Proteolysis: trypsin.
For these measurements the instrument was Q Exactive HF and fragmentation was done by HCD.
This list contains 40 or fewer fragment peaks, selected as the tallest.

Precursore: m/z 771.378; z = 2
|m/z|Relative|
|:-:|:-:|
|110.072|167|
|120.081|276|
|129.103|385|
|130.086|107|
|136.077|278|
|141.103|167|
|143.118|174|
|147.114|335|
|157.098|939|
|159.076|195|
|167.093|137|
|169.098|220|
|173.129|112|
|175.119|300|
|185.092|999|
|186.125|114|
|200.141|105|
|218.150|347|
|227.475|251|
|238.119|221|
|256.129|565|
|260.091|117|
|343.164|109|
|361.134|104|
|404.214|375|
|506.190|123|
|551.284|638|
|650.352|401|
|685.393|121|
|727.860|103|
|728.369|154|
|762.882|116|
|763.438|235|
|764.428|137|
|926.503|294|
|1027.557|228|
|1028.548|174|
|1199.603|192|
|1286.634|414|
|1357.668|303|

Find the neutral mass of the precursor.
Mass (neutral) 1540.741 Da, computed as (m/z − 1.00728) × 2.

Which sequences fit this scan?
- SPASD[Carbamidomethyl]TYIVFGEAK [90%]

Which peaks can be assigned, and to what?
* 185.092 = b2
* 157.098 = a2
* 551.284 = y5
* 256.129 = b3
* 1286.634 = y11
* 650.352 = y6
* 129.103 = y1-H2O
* 404.214 = y4
* 218.150 = y2
* 147.114 = y1
* 1357.668 = y12
* 926.503 = y8
* 136.077 = immonium Y
* 120.081 = immonium F
* 763.438 = y7
* 1027.557 = y9
* 238.119 = b3-H2O
* 169.098 = PA internal
* 159.076 = AS internal
* 1199.603 = y10
* 141.103 = PA-CO internal
* 260.091 = SD[Carbamidomethyl] internal
* 343.164 = b4
* 130.086 = y1-NH3
* 200.141 = y2-H2O
* 361.134 = SD[Carbamidomethyl]T internal
* 727.860 = y13++

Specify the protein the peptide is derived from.
Nascent polypeptide-associated complex subunit alpha (NACA, Q13765), residues 114 to 127.

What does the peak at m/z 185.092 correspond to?
m/z 185.092 = b2; the first 2 residues (SP), charge 1+.

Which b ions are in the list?
b2, b3 and b4.

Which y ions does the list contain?
y1, y2, y4, y5, y6, y7, y8, y9, y10, y11, y12 and y13.